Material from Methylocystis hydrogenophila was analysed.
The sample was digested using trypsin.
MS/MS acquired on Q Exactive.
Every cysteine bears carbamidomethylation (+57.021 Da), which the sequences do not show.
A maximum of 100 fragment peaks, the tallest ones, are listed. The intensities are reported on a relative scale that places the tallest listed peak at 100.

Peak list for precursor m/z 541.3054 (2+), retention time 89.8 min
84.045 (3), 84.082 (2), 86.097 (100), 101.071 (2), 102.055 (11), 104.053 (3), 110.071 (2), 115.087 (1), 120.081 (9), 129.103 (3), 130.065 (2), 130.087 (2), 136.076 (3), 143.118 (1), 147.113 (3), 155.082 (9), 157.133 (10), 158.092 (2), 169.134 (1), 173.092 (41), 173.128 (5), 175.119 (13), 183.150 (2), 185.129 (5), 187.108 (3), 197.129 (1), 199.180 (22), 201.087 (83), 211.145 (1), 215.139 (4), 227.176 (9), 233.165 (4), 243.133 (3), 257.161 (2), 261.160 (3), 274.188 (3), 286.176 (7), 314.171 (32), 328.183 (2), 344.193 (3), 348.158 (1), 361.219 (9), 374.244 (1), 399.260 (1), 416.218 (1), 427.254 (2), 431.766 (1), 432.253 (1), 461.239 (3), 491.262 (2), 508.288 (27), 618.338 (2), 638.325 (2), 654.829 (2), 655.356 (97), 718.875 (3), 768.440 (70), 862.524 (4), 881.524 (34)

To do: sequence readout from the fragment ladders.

At charge 2+, a precursor m/z of 541.3054 gives a neutral mass of 1080.596 Da.

y series | from C-terminus | start H2O + H+ (19.018):
y1 175.119: +156.101 = R
y2 274.188: +99.069 = V
y3 361.219: +87.031 = S
y4 508.288: +147.069 = F
y5 655.356: +147.068 = F
y6 768.440: +113.084 = L/I
y7 881.524: +113.084 = L/I
Taking the last y ion from MH+ leaves 200.08 = possibly A + E (order not shown)

b series, reading in from the N-terminus, initial value a proton (1.007):
b2 201.087: +200.080 = possibly A + E (order not shown)
b3 314.171: +113.084 = L/I
b4 427.254: +113.083 = L/I

Result: [gap 200.080]LLFFSVR, incomplete where a mass is shown. Read L as L or I.

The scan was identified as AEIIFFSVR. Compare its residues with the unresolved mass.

Gap 200.080 -> AE (200.080)
Its calculated mass is 1080.597 Da, and the precursor gives 1080.596.

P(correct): 99%
Marked peaks: imm L/I 86.097 | y5 655.356 | b2 201.087 | y6 768.440 | a2 173.092 | y7 881.524 | b3 314.171 | y4 508.288 | internal-II-CO 199.180 | y1 175.119 | imm E 102.055 | y3 361.219 | imm F 120.081 | internal-II 227.176 | a3 286.176 | internal-EI-CO 215.139 | internal-IF-CO 233.165 | internal-IF 261.160 | y3-NH3 344.193 | imm E-H2O 84.045 | y2 274.188 | internal-EI 243.133 | internal-SV 187.108 | y5++ 328.183 | y4-NH3 491.262 | y2-NH3 257.161 | y5-NH3 638.325 | y1-NH3 158.092 | b4 427.254 | a4 399.260 | internal-IIF 374.244